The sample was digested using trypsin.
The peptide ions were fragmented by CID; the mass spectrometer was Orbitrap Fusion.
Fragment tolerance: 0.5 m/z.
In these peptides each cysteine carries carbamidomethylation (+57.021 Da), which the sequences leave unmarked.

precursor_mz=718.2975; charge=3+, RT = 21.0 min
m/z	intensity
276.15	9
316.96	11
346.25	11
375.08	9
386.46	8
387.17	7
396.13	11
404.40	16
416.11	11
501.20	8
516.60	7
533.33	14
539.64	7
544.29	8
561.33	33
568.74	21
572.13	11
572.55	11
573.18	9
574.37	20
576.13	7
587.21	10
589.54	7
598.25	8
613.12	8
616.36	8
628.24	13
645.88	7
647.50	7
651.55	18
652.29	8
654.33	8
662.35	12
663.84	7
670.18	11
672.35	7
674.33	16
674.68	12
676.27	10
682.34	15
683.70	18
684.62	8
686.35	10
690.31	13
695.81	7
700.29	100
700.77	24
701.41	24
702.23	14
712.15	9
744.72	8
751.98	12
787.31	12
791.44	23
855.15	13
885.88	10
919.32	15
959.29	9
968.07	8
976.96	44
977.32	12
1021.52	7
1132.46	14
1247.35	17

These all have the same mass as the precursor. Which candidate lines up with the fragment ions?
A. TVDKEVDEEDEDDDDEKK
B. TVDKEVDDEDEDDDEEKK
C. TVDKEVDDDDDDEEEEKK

Answer C: TVDKEVDDDDDDEEEEKK.

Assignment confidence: secure
Fragment ions: y3 404.40; y4 533.33; y9^2 568.74; b6-H2O 654.33; y5 662.35; b6 672.35; y11^2 683.70; b7 787.31; y6 791.44; y15^2 919.32; y16-H2O^2 968.07; y16^2 976.96; y8 1021.52; b10 1132.46